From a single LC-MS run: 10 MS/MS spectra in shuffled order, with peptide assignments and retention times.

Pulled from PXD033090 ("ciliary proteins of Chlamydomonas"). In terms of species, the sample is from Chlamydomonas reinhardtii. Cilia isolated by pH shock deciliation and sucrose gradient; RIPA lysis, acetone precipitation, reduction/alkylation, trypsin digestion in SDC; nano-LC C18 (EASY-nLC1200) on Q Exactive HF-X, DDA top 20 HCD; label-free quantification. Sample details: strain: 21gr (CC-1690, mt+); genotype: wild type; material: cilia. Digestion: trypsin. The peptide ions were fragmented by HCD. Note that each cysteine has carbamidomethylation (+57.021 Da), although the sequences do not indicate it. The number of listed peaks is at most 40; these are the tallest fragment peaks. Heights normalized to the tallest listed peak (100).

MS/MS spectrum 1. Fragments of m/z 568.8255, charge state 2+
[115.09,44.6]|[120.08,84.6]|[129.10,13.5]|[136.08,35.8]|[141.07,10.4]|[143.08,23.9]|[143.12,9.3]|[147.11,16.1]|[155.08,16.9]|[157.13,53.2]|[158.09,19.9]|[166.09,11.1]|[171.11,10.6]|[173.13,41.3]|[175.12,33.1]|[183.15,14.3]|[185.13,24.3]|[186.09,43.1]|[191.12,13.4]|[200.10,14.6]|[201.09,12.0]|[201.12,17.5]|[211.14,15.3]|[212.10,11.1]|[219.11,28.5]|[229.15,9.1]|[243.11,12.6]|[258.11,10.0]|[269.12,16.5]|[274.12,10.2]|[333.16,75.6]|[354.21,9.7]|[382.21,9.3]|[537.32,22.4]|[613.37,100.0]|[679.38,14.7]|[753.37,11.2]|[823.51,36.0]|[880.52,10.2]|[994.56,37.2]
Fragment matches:
115.09,a2
143.08,b2
158.09,y1-NH3
175.12,y1
186.09,internal-AGG
200.10,b3
212.10,internal-GGP
243.11,internal-AGGG
269.12,internal-GGGP
613.37,y5
823.51,y7
880.52,y8
994.56,y10
Interpretation: AAGGGPLPVLER (prob. 99%)
Retention time: 70.6 min

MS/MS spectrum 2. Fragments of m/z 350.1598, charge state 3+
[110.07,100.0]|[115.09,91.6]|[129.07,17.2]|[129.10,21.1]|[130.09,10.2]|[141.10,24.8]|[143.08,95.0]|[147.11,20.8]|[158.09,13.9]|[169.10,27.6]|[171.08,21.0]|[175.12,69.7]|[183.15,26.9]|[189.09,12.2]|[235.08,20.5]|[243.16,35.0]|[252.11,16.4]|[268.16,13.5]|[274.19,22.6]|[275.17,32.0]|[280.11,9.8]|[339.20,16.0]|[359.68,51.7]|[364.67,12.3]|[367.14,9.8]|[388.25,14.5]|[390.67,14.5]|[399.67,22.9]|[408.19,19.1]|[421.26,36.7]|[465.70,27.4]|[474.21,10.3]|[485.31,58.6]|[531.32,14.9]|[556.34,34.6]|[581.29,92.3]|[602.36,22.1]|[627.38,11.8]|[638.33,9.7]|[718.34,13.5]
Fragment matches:
110.07,imm. H
158.09,y1-NH3
175.12,y1
189.09,a2
274.19,y2
359.68,y5++
367.14,internal-DNH
408.19,y6-NH3++
421.26,y3
465.70,y7-NH3++
474.21,y7++
581.29,y4
718.34,y5
Interpretation: TDNHCFVR (prob. 99%)
Retention time: 6.9 min

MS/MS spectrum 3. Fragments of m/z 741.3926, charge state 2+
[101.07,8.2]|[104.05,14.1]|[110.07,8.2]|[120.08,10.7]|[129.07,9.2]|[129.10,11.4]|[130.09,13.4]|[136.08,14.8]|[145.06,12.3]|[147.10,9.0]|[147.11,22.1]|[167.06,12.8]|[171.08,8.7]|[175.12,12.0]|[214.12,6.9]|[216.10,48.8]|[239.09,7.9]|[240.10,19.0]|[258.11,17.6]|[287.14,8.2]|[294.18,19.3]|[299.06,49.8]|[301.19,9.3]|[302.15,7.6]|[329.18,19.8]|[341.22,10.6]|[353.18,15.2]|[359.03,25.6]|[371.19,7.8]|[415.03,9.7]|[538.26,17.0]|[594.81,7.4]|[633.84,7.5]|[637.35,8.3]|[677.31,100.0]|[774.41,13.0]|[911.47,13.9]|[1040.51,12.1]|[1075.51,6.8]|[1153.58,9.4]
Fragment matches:
110.07,imm. H
120.08,imm. F
129.10,y1-H2O
130.09,y1-NH3
145.06,b2
147.11,y1
216.10,b3
294.18,y2
301.19,a4
329.18,b4
538.26,b10++
594.81,b11++
633.84,y10++
637.35,y5
774.41,y6
911.47,y7
1040.51,y8
1075.51,b10
1153.58,y9
Interpretation: SGALLEHHTELFK (prob. 99%)
Retention time: 50.8 min

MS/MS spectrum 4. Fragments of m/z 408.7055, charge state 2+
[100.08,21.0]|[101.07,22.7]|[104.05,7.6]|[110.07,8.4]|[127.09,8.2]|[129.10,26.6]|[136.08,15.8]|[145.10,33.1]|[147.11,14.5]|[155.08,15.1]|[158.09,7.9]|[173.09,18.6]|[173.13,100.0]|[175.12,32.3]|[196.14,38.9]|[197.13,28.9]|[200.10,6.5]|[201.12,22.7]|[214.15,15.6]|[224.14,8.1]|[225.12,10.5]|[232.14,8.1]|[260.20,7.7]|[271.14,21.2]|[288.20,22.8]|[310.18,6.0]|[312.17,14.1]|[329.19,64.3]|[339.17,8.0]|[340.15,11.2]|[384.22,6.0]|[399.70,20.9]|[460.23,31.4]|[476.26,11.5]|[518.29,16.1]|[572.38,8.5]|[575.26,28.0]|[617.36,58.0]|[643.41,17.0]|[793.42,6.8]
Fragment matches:
101.07,a1
104.05,imm. M
158.09,y1-NH3
175.12,y1
214.15,a2
224.14,b2-H2O
225.12,b2-NH3
232.14,y2
312.17,y3-NH3
329.19,y3
339.17,b3-H2O
340.15,b3-NH3
399.70,precursor-H2O++
460.23,y4
575.26,y5
Interpretation: QLDMPGR (prob. 99%)
Retention time: 17.2 min

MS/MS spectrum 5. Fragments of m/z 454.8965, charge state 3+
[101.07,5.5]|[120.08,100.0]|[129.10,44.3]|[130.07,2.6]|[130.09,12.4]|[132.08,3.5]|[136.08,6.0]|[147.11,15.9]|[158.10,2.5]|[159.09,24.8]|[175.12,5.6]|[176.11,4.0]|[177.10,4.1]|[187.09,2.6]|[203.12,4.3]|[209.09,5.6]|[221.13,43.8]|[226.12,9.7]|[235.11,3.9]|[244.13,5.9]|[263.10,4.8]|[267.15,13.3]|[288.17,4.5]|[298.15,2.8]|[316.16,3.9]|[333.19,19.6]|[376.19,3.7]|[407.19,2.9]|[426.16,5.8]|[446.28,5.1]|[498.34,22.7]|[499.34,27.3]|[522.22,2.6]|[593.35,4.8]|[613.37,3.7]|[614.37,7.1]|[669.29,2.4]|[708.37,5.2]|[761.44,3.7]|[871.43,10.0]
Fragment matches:
120.08,imm. F
129.10,y1-H2O
130.09,y1-NH3
136.08,imm. Y
147.11,y1
159.09,imm. W
221.13,a2
235.11,internal-FD-CO
244.13,internal-DK
263.10,internal-FD
316.16,y2-NH3
333.19,y2
376.19,internal-DFL
407.19,internal-DKY
426.16,internal-YDF
446.28,y3
522.22,internal-DKYD
593.35,y4
708.37,y5
871.43,y6
Interpretation: TFDKYDFLWK (prob. 99%)
Retention time: 109.1 min

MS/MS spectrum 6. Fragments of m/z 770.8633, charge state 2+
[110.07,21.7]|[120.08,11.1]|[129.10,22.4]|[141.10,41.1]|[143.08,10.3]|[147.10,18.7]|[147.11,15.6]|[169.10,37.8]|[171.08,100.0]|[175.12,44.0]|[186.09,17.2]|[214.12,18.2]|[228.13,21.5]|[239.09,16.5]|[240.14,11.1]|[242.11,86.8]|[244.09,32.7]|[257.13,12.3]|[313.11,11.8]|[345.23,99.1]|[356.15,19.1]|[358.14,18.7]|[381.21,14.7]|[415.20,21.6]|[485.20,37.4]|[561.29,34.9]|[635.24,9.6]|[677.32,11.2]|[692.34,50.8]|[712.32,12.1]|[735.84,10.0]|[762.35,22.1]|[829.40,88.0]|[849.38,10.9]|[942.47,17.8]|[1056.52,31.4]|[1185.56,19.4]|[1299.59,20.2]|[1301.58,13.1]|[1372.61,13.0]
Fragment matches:
110.07,imm. H
143.08,a2
171.08,b2
175.12,y1
186.09,internal-AN
214.12,a3
228.13,internal-NI
242.11,b3
244.09,internal-NE
345.23,y3
356.15,b4
358.14,internal-NEN
415.20,y7++
485.20,b5
561.29,y5
677.32,y12-NH3++
692.34,y6
712.32,b7
762.35,precursor-NH3++
829.40,y7
849.38,b8
942.47,y8
1056.52,y9
1185.56,y10
1299.59,y11
Interpretation: [+42.0106]-GAANENIHMTDGIR (prob. 99%)
Retention time: 58.9 min

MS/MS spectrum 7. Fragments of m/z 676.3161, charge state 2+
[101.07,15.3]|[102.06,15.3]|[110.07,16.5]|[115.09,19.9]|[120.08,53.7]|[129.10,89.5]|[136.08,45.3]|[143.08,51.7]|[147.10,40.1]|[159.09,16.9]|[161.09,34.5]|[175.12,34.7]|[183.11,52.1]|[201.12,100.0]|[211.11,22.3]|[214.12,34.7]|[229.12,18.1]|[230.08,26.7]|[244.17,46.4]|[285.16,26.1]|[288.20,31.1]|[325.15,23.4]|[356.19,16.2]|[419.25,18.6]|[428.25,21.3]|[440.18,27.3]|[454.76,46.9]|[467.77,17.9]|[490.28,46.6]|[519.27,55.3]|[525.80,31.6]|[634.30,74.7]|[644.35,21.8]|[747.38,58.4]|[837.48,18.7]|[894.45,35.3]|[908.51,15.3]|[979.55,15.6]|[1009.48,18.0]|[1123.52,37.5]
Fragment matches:
102.06,a1
120.08,imm. F
175.12,y1
201.12,a2
211.11,b2-H2O
214.12,internal-VN
229.12,b2
230.08,internal-ND
288.20,y2
325.15,b3-H2O
440.18,b4-H2O
519.27,y4
634.30,y5
747.38,y6
894.45,y7
1009.48,y8
1123.52,y9
Interpretation: EVNDFLDACLR (prob. 90%)
Retention time: 106.0 min

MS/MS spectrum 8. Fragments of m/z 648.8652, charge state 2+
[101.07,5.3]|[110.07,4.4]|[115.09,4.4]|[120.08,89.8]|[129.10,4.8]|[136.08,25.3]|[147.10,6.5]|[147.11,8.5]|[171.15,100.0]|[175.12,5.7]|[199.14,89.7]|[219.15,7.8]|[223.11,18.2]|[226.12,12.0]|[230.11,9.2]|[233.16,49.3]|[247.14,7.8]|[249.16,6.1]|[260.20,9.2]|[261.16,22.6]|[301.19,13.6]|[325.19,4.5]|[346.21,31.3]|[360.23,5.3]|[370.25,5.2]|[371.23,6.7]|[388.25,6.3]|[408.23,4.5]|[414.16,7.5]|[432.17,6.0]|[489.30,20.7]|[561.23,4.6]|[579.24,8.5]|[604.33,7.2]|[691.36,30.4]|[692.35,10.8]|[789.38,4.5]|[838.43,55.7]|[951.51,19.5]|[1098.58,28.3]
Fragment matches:
101.07,imm. Q
120.08,imm. F
129.10,y1-H2O
147.11,y1
171.15,a2
199.14,b2
219.15,internal-VF-CO
230.11,internal-TQ
233.16,internal-FL-CO
247.14,internal-VF
260.20,y2
261.16,internal-FL
346.21,b3
360.23,internal-VFL
370.25,y3-H2O
371.23,y3-NH3
388.25,y3
408.23,internal-FLF
432.17,internal-SDTQ
489.30,y4
604.33,y5
691.36,y6
838.43,y7
951.51,y8
1098.58,y9
Interpretation: VVFLFSDTQIK (prob. 99%)
Retention time: 113.5 min

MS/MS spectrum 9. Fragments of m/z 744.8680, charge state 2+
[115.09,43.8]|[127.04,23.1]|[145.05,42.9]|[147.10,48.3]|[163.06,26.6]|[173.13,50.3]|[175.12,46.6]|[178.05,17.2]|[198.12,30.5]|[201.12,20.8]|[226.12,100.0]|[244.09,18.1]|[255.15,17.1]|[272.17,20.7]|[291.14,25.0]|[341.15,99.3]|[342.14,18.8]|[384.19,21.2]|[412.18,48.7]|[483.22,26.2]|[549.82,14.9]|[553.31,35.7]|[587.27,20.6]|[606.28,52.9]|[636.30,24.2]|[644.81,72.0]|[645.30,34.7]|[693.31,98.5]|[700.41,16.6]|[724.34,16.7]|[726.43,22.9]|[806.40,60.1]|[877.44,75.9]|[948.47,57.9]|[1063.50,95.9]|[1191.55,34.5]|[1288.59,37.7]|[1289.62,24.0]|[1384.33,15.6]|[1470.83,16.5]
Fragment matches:
173.13,a2
175.12,y1
198.12,internal-PQ-CO
201.12,b2
226.12,internal-PQ
341.15,internal-PQD
412.18,internal-PQDA
483.22,internal-PQDAA
587.27,y12-H2O++
606.28,y6
636.30,y13-NH3++
644.81,y13++
693.31,y7
806.40,y8
877.44,y9
948.47,y10
1063.50,y11
1191.55,y12
1288.59,y13
Interpretation: SLPQDAALSGSESAR (prob. 99%)
Retention time: 40.6 min

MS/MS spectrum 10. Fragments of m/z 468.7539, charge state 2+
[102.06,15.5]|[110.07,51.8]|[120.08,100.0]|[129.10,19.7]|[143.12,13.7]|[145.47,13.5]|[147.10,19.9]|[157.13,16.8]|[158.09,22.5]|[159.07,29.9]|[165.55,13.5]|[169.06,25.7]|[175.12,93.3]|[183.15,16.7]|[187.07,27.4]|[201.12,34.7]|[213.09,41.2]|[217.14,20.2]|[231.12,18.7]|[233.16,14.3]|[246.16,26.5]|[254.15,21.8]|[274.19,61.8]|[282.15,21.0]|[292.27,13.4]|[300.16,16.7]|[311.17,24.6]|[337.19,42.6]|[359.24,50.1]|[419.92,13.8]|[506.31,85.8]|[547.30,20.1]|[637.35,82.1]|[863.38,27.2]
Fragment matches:
102.06,a1
120.08,imm. F
158.09,y1-NH3
169.06,b2-H2O
175.12,y1
187.07,b2
246.16,y2
282.15,b3-H2O
300.16,b3
359.24,y3
506.31,y4
637.35,y5
Interpretation: EGIMFIAR (prob. 99%)
Retention time: 85.8 min